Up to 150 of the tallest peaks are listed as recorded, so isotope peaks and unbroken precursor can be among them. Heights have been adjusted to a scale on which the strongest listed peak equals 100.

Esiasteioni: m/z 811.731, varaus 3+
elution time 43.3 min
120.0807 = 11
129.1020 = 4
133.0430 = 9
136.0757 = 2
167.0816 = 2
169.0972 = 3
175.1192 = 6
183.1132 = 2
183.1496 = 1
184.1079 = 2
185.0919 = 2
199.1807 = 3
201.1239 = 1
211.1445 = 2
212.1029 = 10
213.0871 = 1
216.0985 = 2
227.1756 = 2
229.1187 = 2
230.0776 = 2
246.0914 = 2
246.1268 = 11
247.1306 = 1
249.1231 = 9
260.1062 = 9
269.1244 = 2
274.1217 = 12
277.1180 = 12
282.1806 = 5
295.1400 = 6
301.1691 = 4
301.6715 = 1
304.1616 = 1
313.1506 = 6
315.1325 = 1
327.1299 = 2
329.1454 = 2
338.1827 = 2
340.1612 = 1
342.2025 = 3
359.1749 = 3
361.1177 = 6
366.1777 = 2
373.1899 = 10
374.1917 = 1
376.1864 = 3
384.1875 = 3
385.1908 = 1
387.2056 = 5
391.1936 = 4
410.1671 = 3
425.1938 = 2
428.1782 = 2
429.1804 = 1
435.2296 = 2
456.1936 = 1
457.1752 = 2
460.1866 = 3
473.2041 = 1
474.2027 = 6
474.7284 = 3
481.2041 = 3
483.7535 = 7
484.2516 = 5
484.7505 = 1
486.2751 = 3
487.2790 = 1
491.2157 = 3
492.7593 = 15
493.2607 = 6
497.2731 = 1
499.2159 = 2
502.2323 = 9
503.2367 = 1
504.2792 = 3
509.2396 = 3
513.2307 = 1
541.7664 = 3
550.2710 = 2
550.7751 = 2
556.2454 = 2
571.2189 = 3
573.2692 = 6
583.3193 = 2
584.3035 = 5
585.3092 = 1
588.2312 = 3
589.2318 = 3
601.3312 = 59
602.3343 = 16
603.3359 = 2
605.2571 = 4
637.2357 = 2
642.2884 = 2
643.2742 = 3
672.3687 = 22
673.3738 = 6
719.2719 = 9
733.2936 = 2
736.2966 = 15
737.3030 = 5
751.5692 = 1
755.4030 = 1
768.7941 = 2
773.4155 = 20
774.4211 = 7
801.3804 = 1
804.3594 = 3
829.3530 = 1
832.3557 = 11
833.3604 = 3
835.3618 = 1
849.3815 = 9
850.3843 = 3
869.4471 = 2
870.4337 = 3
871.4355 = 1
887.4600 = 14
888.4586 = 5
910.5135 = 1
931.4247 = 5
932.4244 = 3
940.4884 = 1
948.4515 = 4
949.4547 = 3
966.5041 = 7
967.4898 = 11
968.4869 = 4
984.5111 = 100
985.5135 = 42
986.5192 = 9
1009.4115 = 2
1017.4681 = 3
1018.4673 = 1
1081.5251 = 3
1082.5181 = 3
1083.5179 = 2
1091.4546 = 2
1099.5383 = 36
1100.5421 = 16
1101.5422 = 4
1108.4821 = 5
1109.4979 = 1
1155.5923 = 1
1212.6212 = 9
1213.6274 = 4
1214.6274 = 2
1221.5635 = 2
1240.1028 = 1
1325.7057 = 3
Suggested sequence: FEVDNMIVC[+57.0215]LIDPNTAPLSER (almost certain)
Modifications: carbamidomethylation on C9
Formula: C105H169N27O35S2
Explained intensity: 90%
Cleavages seen: 19 of 20
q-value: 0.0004
Residues whose order the peaks leave open: F1-E2
Matched peaks: 175.1192 y1 | 304.1616 y2 | 391.1936 y3 | 504.2792 y4 | 601.3312 y5 | 301.1691 y5^2 | 672.3687 y6 | 773.4155 y7 | 887.4600 y8 | 984.5111 y9 | 492.7593 y9^2 | 1099.5383 y10 | 550.2710 y10^2 | 1212.6212 y11 | 1325.7057 y12 | 277.1180 b2 | 376.1864 b3 | 491.2157 b4 | 605.2571 b5 | 736.2966 b6 | 849.3815 b7 | 948.4515 b8 | 1108.4821 b9 | 1221.5635 b10 | 583.3193 y5-18 | 584.3035 y5-17 | 755.4030 y7-18 | 869.4471 y8-18 | 870.4337 y8-17 | 435.2296 y8-18^2 | 966.5041 y9-18 | 967.4898 y9-17 | 483.7535 y9-18^2 | 1081.5251 y10-18 | 1082.5181 y10-17 | 473.2041 b4-18 | 588.2312 b5-17 | 719.2719 b6-17 | 832.3557 b7-17 | 931.4247 b8-17 | 1091.4546 b9-17 | 249.1231 a2 | 169.0972 internal AP | 183.1132 internal LS-18 | 183.1496 internal PL-28 | 184.1079 internal PN-28 | 185.0919 internal DP-28 | 199.1807 internal LI-28 | 201.1239 internal LS | 211.1445 internal PL | 212.1029 internal PN | 213.0871 internal DP | 216.0985 internal NT | 227.1756 internal LI | 229.1187 internal EV | 230.0776 internal DN | 246.0914 internal NM | 246.1268 internal C[+57.0215]L-28 | 260.1062 internal VC[+57.0215] | 274.1217 internal C[+57.0215]L | 282.1806 internal APL | 295.1400 internal PNT-18 | 313.1506 internal PNT | 327.1299 internal DPN | 329.1454 internal VDN | 342.2025 internal LID | 359.1749 internal NMI | 361.1177 internal DNM | 373.1899 internal IVC[+57.0215] | 384.1875 internal PNTA | 387.2056 internal C[+57.0215]LI | 428.1782 internal DPNT | 460.1866 internal VDNM | 474.2027 internal DNMI | 486.2751 internal IVC[+57.0215]L | 502.2323 internal C[+57.0215]LID | 120.0807 imm F | 133.0430 imm C(cam) | 247.1306 internal C[+57.0215]L-28 iso1 | 301.6715 y5^2 iso1 | 374.1917 internal IVC[+57.0215] iso1 | 385.1908 internal PNTA iso1 | 484.2516 y9-18^2 iso1 | 484.7505 y9-18^2 iso2 | 487.2790 internal IVC[+57.0215]L iso1 | 493.2607 y9^2 iso1 | 503.2367 internal C[+57.0215]LID iso1 | 550.7751 y10^2 iso1 | 585.3092 y5-17 iso1 | 602.3343 y5 iso1 | 603.3359 y5 iso2 | 673.3738 y6 iso1 | 737.3030 b6 iso1 | 774.4211 y7 iso1 | 833.3604 b7-17 iso1 | 850.3843 b7 iso1 | 871.4355 y8-17 iso1 | 888.4586 y8 iso1 | 932.4244 b8-17 iso1 | 949.4547 b8 iso1 | 968.4869 y9-17 iso1 | 985.5135 y9 iso1 | 986.5192 y9 iso2 | 1083.5179 y10-17 iso1 | 1100.5421 y10 iso1 | 1101.5422 y10 iso2 | 1213.6274 y11 iso1 | 1214.6274 y11 iso2

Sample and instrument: The protein sample was treated with trypsin for digestion. The instrument in this experiment was Orbitrap Fusion.